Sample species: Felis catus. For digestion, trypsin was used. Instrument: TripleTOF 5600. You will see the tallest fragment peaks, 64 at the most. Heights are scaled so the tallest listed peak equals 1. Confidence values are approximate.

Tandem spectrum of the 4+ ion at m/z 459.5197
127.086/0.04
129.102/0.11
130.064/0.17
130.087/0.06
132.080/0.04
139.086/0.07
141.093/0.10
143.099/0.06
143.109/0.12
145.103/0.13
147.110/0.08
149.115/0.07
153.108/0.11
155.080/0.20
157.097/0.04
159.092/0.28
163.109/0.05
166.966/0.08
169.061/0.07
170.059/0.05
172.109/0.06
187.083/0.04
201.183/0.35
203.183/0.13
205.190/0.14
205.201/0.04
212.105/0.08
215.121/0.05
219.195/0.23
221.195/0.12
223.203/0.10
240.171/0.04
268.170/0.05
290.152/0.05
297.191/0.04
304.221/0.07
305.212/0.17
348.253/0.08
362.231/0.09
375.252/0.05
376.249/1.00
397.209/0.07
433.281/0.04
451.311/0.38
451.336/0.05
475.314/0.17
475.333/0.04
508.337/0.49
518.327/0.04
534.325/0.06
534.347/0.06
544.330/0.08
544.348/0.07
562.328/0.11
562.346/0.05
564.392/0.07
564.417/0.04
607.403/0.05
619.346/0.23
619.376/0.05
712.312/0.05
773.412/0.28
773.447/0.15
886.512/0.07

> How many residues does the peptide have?
13 residues in total.

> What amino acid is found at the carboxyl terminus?
K, that is, lysine.

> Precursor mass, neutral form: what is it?
1834.050 Da, obtained as 4 × (m/z − 1.00728).

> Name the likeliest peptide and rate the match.
[iTRAQ8plex]-AWGPGLEGGVVGK[iTRAQ8plex]
Probability: 99%

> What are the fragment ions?
451.311 (y1); 508.337 (y2); 607.403 (y3); 376.249 (b1); 562.328 (b2); 619.346 (b3); 773.412 (b5); 886.512 (b6); 348.253 (a1); 534.325 (a2); 397.209 (internal-PGLE); 159.092 (immonium W); 305.212 (whole tag)

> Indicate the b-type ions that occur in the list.
b1, b2, b3, b5 and b6.